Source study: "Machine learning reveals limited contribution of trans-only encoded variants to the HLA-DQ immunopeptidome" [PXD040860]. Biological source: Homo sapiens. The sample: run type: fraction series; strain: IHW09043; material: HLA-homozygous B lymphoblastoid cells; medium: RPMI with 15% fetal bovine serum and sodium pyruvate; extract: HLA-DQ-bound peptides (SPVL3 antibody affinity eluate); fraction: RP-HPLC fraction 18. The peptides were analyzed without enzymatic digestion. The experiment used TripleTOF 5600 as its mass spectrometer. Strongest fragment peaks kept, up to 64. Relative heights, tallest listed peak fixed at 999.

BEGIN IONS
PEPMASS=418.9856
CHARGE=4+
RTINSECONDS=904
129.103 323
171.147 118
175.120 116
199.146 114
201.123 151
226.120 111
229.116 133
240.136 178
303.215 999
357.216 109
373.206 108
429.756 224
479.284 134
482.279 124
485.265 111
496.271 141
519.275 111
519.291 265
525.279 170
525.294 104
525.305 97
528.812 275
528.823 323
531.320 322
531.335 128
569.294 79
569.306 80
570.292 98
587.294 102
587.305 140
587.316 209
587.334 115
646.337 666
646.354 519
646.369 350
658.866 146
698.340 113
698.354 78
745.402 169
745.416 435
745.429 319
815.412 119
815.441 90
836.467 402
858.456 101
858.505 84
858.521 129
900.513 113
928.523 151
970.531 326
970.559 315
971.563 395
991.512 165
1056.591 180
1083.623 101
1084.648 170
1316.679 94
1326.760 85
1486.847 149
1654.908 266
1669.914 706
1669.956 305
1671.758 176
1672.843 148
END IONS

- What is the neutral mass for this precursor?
  The calculation (m/z − 1.00728) × 4 returns 1671.913 Da.

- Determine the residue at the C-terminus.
  Residue: arginine (R).

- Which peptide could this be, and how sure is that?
  VEKVSGSQIVDIDKR, probability 99%

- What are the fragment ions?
  m/z 303.22: y2+
m/z 646.35: y5+
m/z 745.42: y6+
m/z 531.32: y4+
m/z 429.76: y7++
m/z 201.12: a2+
m/z 928.52: b9+
m/z 658.87: y12++
m/z 229.12: b2+
m/z 482.28: y13+++
m/z 815.41: b8+
m/z 175.12: y1+
m/z 900.51: a9+
m/z 485.27: y8-NH3++
m/z 357.22: b3+
m/z 525.29: y14+++
m/z 525.31: b5-H2O+
m/z 858.51: y7+

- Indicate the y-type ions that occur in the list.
  y1, y2, y4, y5, y6, y7, y12, y13 and y14.

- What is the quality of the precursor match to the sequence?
  Error -1.3 ppm vs. calculated m/z 418.9862.